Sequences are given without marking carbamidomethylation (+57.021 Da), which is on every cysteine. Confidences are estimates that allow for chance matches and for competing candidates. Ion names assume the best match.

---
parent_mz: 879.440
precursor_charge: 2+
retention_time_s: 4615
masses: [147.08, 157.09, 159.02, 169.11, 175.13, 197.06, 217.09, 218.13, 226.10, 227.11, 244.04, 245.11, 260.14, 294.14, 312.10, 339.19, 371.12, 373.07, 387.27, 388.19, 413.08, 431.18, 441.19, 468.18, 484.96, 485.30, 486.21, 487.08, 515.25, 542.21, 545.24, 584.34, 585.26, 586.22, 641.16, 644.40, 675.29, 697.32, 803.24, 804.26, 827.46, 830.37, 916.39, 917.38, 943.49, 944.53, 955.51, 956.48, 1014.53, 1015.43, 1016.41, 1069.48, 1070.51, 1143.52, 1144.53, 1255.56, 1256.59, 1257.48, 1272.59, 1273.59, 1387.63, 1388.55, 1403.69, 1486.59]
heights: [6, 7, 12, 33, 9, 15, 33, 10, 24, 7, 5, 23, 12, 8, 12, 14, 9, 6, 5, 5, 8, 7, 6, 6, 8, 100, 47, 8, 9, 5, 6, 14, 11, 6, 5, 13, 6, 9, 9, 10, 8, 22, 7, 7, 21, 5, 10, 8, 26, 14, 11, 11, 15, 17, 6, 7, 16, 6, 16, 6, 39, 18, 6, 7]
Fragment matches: 147.08 = a2, 159.02 = Imm-W, 175.13 = y1 or b2, 244.04 = a3, 371.12 = b4, 387.27 = y3, 468.18 = b5-H2O, 515.25 = y4, 644.40 = y5, 830.37 = y6, 943.49 = y7, 944.53 = y7 isotope, 1014.53 = y8, 1015.43 = y8 isotope, 1143.52 = y9, 1144.53 = y9 isotope, 1255.56 = y10-NH3, 1272.59 = y10, 1273.59 = y10 isotope, 1387.63 = y11, 1388.55 = y11 isotope, 1486.59 = y12
Peptide: SSPVDEEALWEQLVR - very strong, 99%
Elemental formula: C77H120N20O27; Theoretical neutral mass: 1756.8632 Da; Backbone bonds with an ion: 10 of 14; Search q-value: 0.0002

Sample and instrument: The digestion used trypsin. Fragmentation technique: HCD. Expect fragment mass errors of up to 0.5 m/z.